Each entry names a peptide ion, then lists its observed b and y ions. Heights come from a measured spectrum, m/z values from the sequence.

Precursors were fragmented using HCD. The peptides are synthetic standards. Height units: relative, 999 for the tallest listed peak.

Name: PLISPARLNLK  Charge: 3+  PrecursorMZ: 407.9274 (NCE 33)
147.113 310 y(1)
211.144 529 b(2)
260.197 90 y(2)
324.228 50 b(3)
368.229 20 b(7)++
374.240 30 y(3)
406.261 959 y(7)++
411.260 60 b(4)
424.771 20 b(8)++
449.777 839 y(8)++
481.793 40 b(9)++
487.324 40 y(4)
506.319 330 y(9)++
562.861 200 y(10)++
643.425 30 y(5)
714.462 100 y(6)
811.515 879 y(7)
848.535 10 b(8)
898.547 999 y(8)
962.578 50 b(9)
1011.631 70 y(9)

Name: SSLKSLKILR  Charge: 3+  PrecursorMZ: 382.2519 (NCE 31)
175.071 230 b(2)
175.119 470 y(1)
201.147 60 y(3)++
265.195 80 y(4)++
288.203 559 y(2)
321.737 20 y(5)++
365.253 180 y(6)++
401.287 999 y(3)
416.250 60 b(4)
429.300 649 y(7)++
485.842 480 y(8)++
503.282 90 b(5)
529.358 589 y(9)++
616.366 50 b(6)
642.466 130 y(5)
729.498 629 y(6)
744.461 20 b(7)
857.593 90 y(7)

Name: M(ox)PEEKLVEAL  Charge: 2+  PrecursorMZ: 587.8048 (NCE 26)
132.102 539 y(1)
203.139 719 y(2)
245.095 170 b(2)
332.182 180 y(3)
372.683 20 b(6)++
374.138 100 b(3)
422.218 90 b(7)++
431.250 50 y(4)
465.761 30 y(8)++
486.739 320 b(8)++
503.181 90 b(4)
514.287 230 y(9)++
522.258 999 b(9)++
544.334 40 y(5)
631.276 70 b(5)
672.429 80 y(6)
744.360 190 b(6)
801.472 150 y(7)
843.428 430 b(7)
930.514 250 y(8)
972.471 420 b(8)
1027.567 270 y(9)
1043.508 230 b(9)

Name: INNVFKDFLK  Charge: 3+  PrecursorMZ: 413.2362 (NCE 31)
147.113 589 y(1)
228.134 120 b(2)
260.197 160 y(2)
342.177 60 b(3)
399.231 70 y(6)++
407.265 350 y(3)
441.246 30 b(4)
448.766 100 y(7)++
489.756 30 b(8)++
505.787 220 y(8)++
522.292 450 y(4)
562.809 639 y(9)++
650.387 250 y(5)
797.456 999 y(6)
896.524 360 y(7)
978.504 80 b(8)
1010.567 30 y(8)

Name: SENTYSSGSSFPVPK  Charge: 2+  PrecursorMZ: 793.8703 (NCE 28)
147.113 50 y(1)
217.082 280 b(2)
244.166 909 y(2)
331.125 170 b(3)
343.234 30 y(3)
432.173 280 b(4)
440.287 410 y(4)
587.355 90 y(5)
595.236 60 b(5)
674.387 70 y(6)
682.268 30 b(6)
685.833 10 y(13)++
761.419 80 y(7)
818.441 270 y(8)
905.473 370 y(9)
913.353 20 b(9)
992.505 999 y(10)
1147.454 10 b(11)
1155.568 420 y(11)
1256.616 150 y(12)
1343.575 20 b(13)
1370.659 70 y(13)

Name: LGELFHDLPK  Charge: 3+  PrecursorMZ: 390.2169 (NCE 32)
147.113 290 y(1)
171.113 120 b(2)
244.166 999 y(2)
300.155 330 b(3)
305.171 230 y(5)++
357.250 280 y(3)
378.706 210 y(6)++
406.701 30 b(7)++
435.248 230 y(7)++
472.277 270 y(4)
499.769 30 y(8)++
528.280 210 y(9)++
609.336 539 y(5)
756.404 480 y(6)
812.394 280 b(7)
869.488 180 y(7)

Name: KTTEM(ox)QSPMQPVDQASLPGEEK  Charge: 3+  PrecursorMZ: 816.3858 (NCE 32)
147.113 40 y(1)
230.150 20 b(2)
276.155 70 y(2)
405.198 20 y(3)
411.687 60 b(7)++
460.213 90 b(8)++
462.219 40 y(4)
525.733 20 b(9)++
559.272 999 y(5)
589.763 20 b(10)++
607.276 20 b(5)
635.320 100 y(12)++
672.356 110 y(6)
735.334 50 b(6)
759.388 220 y(7)
822.366 260 b(7)
830.425 140 y(8)
958.484 80 y(9)
1050.459 150 b(9)
1073.511 230 y(10)
1172.579 50 y(11)
1178.518 190 b(10)
1269.632 210 y(12)
1374.639 20 b(12)